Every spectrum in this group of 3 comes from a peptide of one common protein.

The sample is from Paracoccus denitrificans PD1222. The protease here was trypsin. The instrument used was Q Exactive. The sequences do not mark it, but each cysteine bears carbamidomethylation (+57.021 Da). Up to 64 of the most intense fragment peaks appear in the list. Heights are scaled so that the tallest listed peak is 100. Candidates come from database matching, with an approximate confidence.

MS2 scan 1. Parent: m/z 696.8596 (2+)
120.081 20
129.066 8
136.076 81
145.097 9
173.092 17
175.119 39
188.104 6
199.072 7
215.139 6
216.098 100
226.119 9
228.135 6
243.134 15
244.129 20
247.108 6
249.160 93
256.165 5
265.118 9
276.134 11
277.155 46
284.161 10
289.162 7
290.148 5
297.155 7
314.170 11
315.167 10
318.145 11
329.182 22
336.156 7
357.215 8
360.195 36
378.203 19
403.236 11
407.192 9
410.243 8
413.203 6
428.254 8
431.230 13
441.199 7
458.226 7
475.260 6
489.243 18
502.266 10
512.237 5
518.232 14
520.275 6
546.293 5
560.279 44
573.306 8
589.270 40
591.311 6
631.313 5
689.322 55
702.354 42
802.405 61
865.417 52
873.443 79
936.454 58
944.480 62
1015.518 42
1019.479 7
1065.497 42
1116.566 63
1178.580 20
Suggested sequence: LYTAAALEAEANR, 99%
What each peak is:
136.076 immonium Y
145.097 int TA-CO
173.092 int TA
175.119 y1
215.139 int LE-CO
226.119 int TAA-H2O
243.134 int LE
244.129 int TAA
247.108 int YT-H2O
249.160 a2
256.165 int AAL
265.118 int YT
277.155 b2
289.162 y2
314.170 int ALE
315.167 int TAAA
336.156 y6-H2O++
360.195 y3
378.203 b3
407.192 int YTAA
431.230 b4-H2O
489.243 y4
502.266 b5-H2O
520.275 b5
560.279 y5
573.306 b6-H2O
591.311 b6
631.313 y12-H2O++
689.322 y6
802.405 y7
873.443 y8
944.480 y9
1015.518 y10
1116.566 y11
Further peaks fit a co-eluting peptide: TNLEAYIANNDR, 2+, precursor 697.34. Ions: b2 216.098, y2 290.148, b3 329.182, b4 458.226, y4 518.232, y5 589.270, y6 702.354, y7 865.417, y8 936.454, y9 1065.497, y10 1178.580

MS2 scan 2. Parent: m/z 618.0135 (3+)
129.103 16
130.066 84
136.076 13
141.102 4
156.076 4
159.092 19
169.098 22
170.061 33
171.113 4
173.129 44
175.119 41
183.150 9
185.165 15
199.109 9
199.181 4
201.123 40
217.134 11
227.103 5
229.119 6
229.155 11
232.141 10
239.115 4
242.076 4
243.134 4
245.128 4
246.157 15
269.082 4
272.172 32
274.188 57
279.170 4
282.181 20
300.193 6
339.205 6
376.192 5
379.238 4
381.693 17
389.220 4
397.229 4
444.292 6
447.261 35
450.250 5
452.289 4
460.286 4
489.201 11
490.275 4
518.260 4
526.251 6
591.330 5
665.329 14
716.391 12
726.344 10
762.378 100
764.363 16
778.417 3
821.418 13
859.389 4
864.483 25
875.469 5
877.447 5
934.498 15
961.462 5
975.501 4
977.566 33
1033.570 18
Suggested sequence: LDKIEPPALIPFEDVR, 99%
What each peak is:
175.119 y1
201.123 a2
229.119 b2
274.188 y2
282.181 int PAL
339.205 b3-H2O
379.238 int PPAL
381.693 y6++
389.220 y3
397.229 b7++
452.289 b4-H2O
489.201 int PFED
518.260 y4
665.329 y5
762.378 y6
864.483 b8
875.469 y7
977.566 b9

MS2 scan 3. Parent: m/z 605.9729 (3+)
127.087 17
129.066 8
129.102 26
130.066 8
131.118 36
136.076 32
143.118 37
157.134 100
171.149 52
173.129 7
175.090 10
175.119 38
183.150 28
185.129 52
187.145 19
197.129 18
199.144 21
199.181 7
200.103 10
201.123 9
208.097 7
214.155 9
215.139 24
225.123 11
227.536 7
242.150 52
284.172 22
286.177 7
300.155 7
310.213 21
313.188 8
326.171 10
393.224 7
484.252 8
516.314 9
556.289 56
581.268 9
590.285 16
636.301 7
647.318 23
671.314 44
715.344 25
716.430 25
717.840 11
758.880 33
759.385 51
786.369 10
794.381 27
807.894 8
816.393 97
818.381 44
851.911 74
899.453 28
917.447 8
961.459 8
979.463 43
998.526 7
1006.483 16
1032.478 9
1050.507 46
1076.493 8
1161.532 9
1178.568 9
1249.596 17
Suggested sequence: LADSLRQDVFDYFAR, 99%
What each peak is:
136.076 immonium Y
157.134 a2
173.129 int SL-CO
175.119 y1
185.129 b2
201.123 int SL
300.155 b3
393.224 y3
556.289 y4
671.314 y5
758.880 y12++
759.385 y12++ M+1
816.393 y13++
818.381 y6
851.911 y14++
899.453 b8
917.447 y7
998.526 b9
1032.478 y8
Further peaks fit a co-eluting peptide: IQLTLAQAGQFYAEHK, 3+, precursor 606.66. Ions: b2 242.150, y2 284.172, y4 484.252, y5 647.318, y6 794.381, y8 979.463, y11 1249.596

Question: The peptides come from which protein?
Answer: Putative peptidyl-prolyl cis-trans isomerase (Pden_2133, A1B3Y1).

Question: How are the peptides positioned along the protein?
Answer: LYTAAALEAEANR (86-98), LDKIEPPALIPFEDVR (454-469), LADSLRQDVFDYFAR (615-629).

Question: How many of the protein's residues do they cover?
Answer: Residue count: 44 covered of 652 total (7%).